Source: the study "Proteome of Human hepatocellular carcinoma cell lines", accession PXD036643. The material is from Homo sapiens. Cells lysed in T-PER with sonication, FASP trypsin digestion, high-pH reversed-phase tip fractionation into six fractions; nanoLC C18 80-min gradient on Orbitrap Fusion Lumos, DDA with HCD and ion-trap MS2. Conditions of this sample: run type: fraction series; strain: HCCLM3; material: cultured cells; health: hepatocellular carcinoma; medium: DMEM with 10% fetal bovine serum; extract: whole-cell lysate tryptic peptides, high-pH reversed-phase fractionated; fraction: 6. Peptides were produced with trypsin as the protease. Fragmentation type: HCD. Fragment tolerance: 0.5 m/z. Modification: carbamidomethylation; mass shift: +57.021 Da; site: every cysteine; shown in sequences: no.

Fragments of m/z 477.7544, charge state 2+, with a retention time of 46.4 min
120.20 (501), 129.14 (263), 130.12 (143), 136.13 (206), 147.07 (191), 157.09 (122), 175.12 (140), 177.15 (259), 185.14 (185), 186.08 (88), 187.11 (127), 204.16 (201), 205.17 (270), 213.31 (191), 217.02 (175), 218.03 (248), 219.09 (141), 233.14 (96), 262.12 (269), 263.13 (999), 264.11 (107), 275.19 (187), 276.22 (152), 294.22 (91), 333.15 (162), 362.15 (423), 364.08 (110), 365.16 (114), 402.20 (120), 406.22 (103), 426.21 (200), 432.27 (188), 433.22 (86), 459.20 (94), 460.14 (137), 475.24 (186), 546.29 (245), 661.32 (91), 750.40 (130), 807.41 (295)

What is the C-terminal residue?
Lysine [K].

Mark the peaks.
147.07 -> y1; 177.15 -> a2; 187.11 -> y2-NH3 or b2-H2O; 204.16 -> y2; 205.17 -> b2; 262.12 -> b3; 275.19 -> y3; 362.15 -> y4; 475.24 -> y5; 546.29 -> y6; 750.40 -> y8; 807.41 -> y9

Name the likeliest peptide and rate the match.
FGGFAISAGK
Probability correct: 0.99